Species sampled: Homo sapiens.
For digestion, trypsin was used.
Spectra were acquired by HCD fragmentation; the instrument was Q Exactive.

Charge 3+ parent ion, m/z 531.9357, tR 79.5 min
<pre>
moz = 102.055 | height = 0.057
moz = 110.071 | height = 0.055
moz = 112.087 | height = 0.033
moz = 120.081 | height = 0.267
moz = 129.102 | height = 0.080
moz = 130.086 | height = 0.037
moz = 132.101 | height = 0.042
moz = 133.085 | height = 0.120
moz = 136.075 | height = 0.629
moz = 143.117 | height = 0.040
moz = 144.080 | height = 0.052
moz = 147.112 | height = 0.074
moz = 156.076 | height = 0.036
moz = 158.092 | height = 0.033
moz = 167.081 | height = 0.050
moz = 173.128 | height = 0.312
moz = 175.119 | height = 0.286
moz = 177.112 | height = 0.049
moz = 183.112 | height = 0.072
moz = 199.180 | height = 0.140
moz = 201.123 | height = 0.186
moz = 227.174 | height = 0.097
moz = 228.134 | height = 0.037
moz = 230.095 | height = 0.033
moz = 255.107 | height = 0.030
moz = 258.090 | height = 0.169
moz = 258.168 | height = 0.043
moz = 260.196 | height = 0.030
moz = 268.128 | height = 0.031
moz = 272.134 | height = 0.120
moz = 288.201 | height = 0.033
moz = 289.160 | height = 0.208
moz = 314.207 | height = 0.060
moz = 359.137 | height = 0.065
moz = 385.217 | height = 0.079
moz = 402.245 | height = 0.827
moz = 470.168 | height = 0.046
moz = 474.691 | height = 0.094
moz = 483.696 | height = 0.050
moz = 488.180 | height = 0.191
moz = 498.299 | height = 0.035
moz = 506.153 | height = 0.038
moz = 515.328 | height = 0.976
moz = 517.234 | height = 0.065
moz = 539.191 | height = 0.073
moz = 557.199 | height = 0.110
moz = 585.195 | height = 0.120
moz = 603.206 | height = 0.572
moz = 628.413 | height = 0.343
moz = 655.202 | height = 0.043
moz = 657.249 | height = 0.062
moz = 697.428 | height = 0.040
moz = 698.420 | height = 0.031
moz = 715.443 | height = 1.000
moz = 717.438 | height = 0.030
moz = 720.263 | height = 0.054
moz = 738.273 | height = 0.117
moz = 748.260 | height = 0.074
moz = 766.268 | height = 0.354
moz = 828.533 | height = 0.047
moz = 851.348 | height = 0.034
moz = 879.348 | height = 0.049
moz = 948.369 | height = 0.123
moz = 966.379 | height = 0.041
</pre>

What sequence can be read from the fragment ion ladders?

The neutral mass of the precursor (m/z 531.9357, 3+) is 1592.785 Da.

y-ion series, C-terminus onward, starting at 19.018 (water plus a proton):
y1 175.119: +156.101 = R
y2 289.160: +114.041 = N
y3 402.245: +113.085 = L/I
y4 515.328: +113.083 = L/I
y5 628.413: +113.085 = L/I
y6 715.443: +87.030 = S
y7 828.533: +113.090 = L/I
Taking the last y ion from MH+ leaves 765.26 = residues not identified by this step

b ions read from the N-terminal end; the starting point is a proton (1.007):
b2 258.090: +257.083 = a gap consistent with C(+57.02) + P, or E + Q
b3 359.137: +101.047 = T
b4 488.180: +129.043 = E
b5 603.206: +115.026 = D
b6 766.268: +163.062 = Y
b7 879.348: +113.080 = L/I
b8 966.379: +87.031 = S

Result: <gap 257.083>TEDYLSLLLNR, incomplete where a mass is shown. Mass does not tell L from I, so L stands for either.

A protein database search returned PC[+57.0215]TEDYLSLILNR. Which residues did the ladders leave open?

PC[+57.0215] weighs 257.083, for the gap of 257.083.
Whole peptide: calculated 1592.787 Da, measured 1592.785.

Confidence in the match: confident
Peak annotations:
102.055,immonium E
112.087,immonium R-NH3
136.075,immonium Y
158.092,y1-NH3
173.128,int. LS-CO
175.119,y1
183.112,int. LS-H2O
199.180,int. LI-CO
201.123,int. LS
227.174,int. LI
228.134,int. LN
230.095,a2
258.090,b2
258.168,y4++
272.134,y2-NH3
289.160,y2
314.207,int. LSL
359.137,b3
385.217,y3-NH3
402.245,y3
470.168,b4-H2O
488.180,b4
498.299,y4-NH3
506.153,int. C[+57.0215]TED
515.328,y4
585.195,b5-H2O
603.206,b5
628.413,y5
697.428,y6-H2O
698.420,y6-NH3
715.443,y6
738.273,a6
748.260,b6-H2O
766.268,b6
828.533,y7
879.348,b7
948.369,b8-H2O
966.379,b8